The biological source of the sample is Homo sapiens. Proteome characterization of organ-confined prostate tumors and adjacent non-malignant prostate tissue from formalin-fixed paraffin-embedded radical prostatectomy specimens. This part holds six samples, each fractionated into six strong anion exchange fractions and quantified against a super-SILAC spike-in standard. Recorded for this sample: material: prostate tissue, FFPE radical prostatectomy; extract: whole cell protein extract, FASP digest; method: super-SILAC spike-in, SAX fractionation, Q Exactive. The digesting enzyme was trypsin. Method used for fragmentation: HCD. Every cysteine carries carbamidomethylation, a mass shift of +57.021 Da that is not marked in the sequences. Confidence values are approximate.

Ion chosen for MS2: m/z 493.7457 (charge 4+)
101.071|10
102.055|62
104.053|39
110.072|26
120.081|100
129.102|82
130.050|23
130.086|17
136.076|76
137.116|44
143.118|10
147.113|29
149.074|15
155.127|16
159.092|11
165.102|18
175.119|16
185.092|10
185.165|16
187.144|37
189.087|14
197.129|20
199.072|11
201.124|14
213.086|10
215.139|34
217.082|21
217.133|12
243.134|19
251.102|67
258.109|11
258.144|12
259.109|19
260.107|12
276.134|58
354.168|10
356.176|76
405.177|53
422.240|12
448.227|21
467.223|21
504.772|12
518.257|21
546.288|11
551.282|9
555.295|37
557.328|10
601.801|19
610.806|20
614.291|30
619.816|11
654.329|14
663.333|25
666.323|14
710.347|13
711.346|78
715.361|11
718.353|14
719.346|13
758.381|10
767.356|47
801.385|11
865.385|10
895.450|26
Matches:
* FQELESETLKSEEFQK	almost certain
Formula: C87H134N20O32
Calculated monoisotopic mass: 1970.9473 Da
Matched intensity: 49%
Bonds covered: 12 of 15
From protein: Prostatic acid phosphatase (ACP3, P15309)
Organism: Homo sapiens
Measured neutral mass: 1970.954 Da
Order not shown by the fragments: F1-Q2, S11-E12, F14-Q15
Peak assignments:
y1: 147.113
y3: 422.240
y4: 551.282
y6: 767.356
y7: 895.450
y7(2+): 448.227
y8(2+): 504.772
y9(2+): 555.295
y10(2+): 619.816
y11(2+): 663.333
b2: 276.134
b3: 405.177
b4: 518.257
b12(2+): 711.346
y1-H2O: 129.102
y1-NH3: 130.086
y2-NH3: 258.144
y9-H2O(2+): 546.288
y10-H2O(2+): 610.806
y11-H2O(2+): 654.329
y12-NH3(2+): 719.346
b2-NH3: 259.109
Imm-Q: 101.071
Imm-E: 102.055
Imm-F: 120.081